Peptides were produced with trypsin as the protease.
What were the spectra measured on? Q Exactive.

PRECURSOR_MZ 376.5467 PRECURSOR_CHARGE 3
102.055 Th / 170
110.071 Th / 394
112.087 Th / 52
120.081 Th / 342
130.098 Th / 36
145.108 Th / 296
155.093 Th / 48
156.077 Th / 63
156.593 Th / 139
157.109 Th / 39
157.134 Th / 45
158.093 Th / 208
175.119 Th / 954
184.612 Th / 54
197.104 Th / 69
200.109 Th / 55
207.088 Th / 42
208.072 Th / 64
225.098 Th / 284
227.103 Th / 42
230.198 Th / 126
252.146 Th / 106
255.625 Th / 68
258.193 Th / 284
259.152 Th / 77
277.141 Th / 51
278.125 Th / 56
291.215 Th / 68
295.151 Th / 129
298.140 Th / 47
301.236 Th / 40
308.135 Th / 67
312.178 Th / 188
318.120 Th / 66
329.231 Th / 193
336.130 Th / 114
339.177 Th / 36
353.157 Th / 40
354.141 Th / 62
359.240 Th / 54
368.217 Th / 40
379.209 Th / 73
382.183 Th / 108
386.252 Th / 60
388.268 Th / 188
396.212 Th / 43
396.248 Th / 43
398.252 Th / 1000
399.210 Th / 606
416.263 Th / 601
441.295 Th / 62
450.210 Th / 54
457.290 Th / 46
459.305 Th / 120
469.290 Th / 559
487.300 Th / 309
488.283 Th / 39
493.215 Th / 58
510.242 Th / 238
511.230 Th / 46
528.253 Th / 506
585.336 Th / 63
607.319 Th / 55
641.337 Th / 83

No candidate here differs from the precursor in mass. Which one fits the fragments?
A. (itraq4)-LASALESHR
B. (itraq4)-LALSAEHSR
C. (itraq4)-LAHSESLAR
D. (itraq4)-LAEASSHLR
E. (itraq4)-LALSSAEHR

Answer A: (itraq4)-LASALESHR.

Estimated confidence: very high, 99%
Assigned peaks: 175.119 -> y_1 +R | 312.178 -> y_2 +H | 156.593 -> y_2^2 | 399.210 -> y_3 +S | 200.109 -> y_3^2 | 528.253 -> y_4 +E | 641.337 -> y_5 +L | 258.193 -> b_1 +(itraq4)-L | 329.231 -> b_2 +A | 416.263 -> b_3 +S | 487.300 -> b_4 +A | 157.109 -> y_1-H2O | 158.093 -> y_1-NH3 | 295.151 -> y_2-NH3 | 382.183 -> y_3-NH3 | 510.242 -> y_4-H2O | 511.230 -> y_4-NH3 | 255.625 -> y_4-H2O^2 | 398.252 -> b_3-H2O | 469.290 -> b_4-H2O | 230.198 -> a_1 | 301.236 -> a_2 | 388.268 -> a_3 | 459.305 -> a_4 | 197.104 -> internal-SH-CO | 207.088 -> internal-SH-H2O | 225.098 -> internal-SH | 336.130 -> internal-ESH-H2O | 354.141 -> internal-ESH | 102.055 -> imm E | 110.071 -> imm H | 112.087 -> imm R-NH3 | 145.108 -> intact tag